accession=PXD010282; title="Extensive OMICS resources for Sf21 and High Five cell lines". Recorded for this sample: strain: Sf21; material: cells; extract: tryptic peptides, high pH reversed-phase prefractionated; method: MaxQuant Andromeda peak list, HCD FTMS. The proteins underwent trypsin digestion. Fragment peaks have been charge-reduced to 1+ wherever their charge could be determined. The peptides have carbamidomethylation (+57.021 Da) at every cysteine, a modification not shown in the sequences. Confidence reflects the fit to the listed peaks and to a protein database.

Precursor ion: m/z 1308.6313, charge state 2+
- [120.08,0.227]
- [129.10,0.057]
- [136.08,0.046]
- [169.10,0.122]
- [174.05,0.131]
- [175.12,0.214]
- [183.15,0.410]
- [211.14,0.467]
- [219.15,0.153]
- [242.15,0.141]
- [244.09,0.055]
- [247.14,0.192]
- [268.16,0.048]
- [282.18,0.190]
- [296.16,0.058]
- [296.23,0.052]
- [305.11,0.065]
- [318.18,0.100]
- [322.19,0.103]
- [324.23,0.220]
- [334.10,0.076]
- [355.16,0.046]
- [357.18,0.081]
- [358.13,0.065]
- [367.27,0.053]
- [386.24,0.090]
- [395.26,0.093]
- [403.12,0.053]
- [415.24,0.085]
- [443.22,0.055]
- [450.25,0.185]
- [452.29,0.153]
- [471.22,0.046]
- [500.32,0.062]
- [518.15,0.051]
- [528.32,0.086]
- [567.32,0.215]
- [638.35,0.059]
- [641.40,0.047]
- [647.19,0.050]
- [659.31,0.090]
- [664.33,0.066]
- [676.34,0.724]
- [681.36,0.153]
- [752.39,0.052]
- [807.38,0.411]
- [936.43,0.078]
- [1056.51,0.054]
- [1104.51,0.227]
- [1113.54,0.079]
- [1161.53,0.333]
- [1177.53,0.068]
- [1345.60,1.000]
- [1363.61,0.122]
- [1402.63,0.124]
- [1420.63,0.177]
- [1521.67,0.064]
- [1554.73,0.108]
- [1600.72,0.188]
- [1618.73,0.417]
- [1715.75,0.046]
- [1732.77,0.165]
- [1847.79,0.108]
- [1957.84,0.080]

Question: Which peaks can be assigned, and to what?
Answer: 1345.60 (y11-H2O) | 676.34 (y5) | 211.14 (internal PI) | 1618.73 (y14) | 807.38 (y6) | 183.15 (internal PI-CO) | 1161.53 (y10) | 1104.51 (y9) | 120.08 (imm F) | 324.23 (internal PII) | 567.32 (internal PIIQD) | 175.12 (y1) | 247.14 (b2) | 282.18 (internal API) | 1600.72 (y14-H2O) | 450.25 (y3) | 1420.63 (y12) | 1732.77 (y15) | 219.15 (a2) | 452.29 (internal PIIQ) | 681.36 (internal PIIQDN) | 242.15 (internal IQ) | 1402.63 (y12-H2O) | 1363.61 (y11) | 169.10 (internal AP) | 1847.79 (y16) | 322.19 (y2) | 318.18 (b3) | 395.26 (internal APII) | 659.31 (y5-NH3) | 528.32 (b5) | 415.24 (b4) | 357.18 (internal IQD) | 1957.84 (y17-H2O) | 936.43 (y7) | 358.13 (internal QDN) | 1521.67 (y13) | 500.32 (a5) | 244.09 (internal QD) | 268.16 (internal VAP) | 641.40 (b6) | 355.16 (internal PEQ) | 471.22 (internal IQDN) | 1715.75 (y15-NH3)

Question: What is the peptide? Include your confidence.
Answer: FVAPIIQDNPTGW(+15.99)GPAEMPEQFR
Confidence: confident, 99%
Next best: none in contention

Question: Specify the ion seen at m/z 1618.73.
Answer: The peak at m/z 1618.73 is the ion y14, which here means the last 14 residues (PTGWGPAEMPEQFR), charge 1+.

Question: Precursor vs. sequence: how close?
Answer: Since the calculated m/z is 1308.6312, the error works out to +0.1 ppm.

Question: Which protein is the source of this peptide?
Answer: Eukaryotic translation initiation factor 3 subunit D (LOC118264749, A0A2H1VFC7, Spodoptera frugiperda), residues 14 to 36.